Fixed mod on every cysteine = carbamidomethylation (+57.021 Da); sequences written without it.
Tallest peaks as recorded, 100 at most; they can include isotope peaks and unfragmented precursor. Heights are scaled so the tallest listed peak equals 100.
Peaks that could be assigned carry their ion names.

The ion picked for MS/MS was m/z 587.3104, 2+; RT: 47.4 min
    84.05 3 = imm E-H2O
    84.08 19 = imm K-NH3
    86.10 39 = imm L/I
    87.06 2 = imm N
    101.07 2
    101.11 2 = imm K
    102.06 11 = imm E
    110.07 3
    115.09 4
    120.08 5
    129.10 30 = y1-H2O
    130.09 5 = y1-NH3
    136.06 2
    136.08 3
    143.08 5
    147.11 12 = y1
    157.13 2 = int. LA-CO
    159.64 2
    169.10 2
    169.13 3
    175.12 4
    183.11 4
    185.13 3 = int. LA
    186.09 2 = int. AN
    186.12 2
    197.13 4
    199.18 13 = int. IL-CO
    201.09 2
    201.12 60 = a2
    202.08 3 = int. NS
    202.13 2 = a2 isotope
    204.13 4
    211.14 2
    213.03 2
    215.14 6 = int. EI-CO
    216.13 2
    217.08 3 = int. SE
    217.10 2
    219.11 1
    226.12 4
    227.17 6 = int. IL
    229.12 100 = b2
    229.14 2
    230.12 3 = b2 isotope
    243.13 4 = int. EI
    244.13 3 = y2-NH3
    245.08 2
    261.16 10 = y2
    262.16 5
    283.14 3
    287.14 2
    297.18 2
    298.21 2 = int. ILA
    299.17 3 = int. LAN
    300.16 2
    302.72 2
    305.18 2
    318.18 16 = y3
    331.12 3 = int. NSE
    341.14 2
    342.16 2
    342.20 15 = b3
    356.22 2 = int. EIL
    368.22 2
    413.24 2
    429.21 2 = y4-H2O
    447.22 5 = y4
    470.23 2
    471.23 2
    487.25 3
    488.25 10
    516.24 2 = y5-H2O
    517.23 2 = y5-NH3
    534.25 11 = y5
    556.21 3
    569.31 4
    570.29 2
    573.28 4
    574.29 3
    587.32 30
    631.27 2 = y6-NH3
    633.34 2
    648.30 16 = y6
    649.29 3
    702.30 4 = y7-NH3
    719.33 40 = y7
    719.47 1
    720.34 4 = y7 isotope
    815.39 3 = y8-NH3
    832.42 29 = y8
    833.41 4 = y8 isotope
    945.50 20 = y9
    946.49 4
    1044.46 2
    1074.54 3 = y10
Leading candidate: VEILANSEGNK
Confidence in the match: high, 99%
Modified residues: none
Mass error: +2.2 ppm
Bonds covered: 10 of 10
Order taken from the database: none

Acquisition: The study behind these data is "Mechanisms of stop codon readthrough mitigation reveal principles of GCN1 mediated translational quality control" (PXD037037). Species in the dataset: Caenorhabditis elegans and Homo sapiens. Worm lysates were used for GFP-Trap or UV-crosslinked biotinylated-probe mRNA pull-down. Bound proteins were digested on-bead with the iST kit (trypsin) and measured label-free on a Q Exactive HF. Proteins were cut into peptides with trypsin. Tandem mass spectra were obtained on Q Exactive HF by means of HCD fragmentation.